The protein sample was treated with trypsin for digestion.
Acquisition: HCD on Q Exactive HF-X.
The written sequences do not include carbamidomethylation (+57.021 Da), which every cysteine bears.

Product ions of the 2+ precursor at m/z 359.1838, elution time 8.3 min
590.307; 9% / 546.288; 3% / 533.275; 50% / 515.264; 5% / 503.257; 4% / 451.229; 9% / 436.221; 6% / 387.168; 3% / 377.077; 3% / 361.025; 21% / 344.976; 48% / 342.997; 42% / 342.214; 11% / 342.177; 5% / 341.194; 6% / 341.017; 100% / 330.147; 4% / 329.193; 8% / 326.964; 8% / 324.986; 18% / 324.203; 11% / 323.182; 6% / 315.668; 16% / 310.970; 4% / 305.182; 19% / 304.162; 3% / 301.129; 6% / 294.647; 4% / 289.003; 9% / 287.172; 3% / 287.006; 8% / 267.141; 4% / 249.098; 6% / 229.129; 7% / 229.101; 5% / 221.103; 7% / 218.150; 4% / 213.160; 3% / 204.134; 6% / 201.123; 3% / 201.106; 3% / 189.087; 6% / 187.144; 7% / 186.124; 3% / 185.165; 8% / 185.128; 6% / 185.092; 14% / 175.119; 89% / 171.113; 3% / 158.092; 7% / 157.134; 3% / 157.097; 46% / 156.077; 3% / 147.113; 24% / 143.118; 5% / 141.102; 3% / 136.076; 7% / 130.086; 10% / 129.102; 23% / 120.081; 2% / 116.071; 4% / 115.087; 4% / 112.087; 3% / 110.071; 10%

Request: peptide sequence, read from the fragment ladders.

With m/z 359.1838 and charge 2+, the precursor has a neutral mass of 716.353 Da.

y fragments, read from the C-terminus, starting with one water and one proton (19.018):
y1 147.113: +128.095 = K
y2 204.134: +57.021 = G
y3 305.182: +101.048 = T
y4 436.221: +131.039 = M
y5 533.275: +97.054 = P
Interval from the last y ion to the full peptide (MH+): 184.09 = maybe P + S; order not shown

Combined: [184.09]PMTGK. These steps give only the mass of each gap.

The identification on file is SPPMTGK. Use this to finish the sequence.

184.09: SP, 184.085 by calculation
The whole peptide comes to 716.353 Da, against 716.353 measured.

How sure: 99%
Interpreted peaks: 129.102 (y1-18) | 130.086 (y1-17) | 147.113 (y1) | 157.097 (a2) | 185.092 (b2) | 186.124 (y2-18) | 204.134 (y2) | 267.141 (y5^2) | 287.172 (y3-18) | 305.182 (y3) | 315.668 (y6^2) | 330.147 (PMT internal) | 387.168 (PMTG internal) | 436.221 (y4) | 515.264 (y5-18) | 533.275 (y5)